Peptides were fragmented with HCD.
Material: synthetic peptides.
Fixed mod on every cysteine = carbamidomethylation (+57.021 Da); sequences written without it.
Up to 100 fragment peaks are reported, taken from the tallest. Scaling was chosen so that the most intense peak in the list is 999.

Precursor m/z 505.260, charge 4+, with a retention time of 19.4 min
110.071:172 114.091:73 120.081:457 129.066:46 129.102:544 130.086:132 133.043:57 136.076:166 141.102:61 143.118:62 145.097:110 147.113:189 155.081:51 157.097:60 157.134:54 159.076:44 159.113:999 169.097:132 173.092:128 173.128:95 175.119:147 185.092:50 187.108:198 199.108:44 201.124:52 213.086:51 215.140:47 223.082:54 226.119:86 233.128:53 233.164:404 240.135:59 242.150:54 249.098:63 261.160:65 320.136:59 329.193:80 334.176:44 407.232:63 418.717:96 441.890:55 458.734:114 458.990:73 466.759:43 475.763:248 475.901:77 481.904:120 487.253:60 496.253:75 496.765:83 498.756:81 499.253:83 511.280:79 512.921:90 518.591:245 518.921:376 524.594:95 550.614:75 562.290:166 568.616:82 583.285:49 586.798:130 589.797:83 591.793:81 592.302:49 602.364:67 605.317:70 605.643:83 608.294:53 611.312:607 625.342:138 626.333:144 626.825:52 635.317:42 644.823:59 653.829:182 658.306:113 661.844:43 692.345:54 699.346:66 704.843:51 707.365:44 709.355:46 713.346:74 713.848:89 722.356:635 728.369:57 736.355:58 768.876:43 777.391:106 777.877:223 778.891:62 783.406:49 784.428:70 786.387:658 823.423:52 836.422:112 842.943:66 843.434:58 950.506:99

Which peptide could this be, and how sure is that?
{"SVFIQHQRADSGERPYK": "secure"}

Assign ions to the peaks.
a2 159.113, y13 2+ 786.387, y12 2+ 722.356, y15 3+ 611.312, y1-H2O 129.102, F immonium 120.081, int(FI-CO) 233.164, y13-NH3 2+ 777.877, b2 187.108, y1 147.113, y11 2+ 653.829, H immonium 110.071, y14 3+ 562.290, Y immonium 136.076, y1-NH3 130.086, b2-H2O 169.097, y12 3+ 481.904, y15 4+ 458.734, y7 836.422, y13-H2O 2+ 777.391, y7 2+ 418.717, y13 3+ 524.594, y12-NH3 2+ 713.848, y10 2+ 589.797, y12-H2O 2+ 713.346, y14 2+ 842.943, int(FI) 261.160, y3 407.232, y11-H2O 2+ 644.823, int(IQ) 242.150, b7-NH3 823.423, b10-NH3 2+ 583.285, b3 334.176, b11 2+ 635.317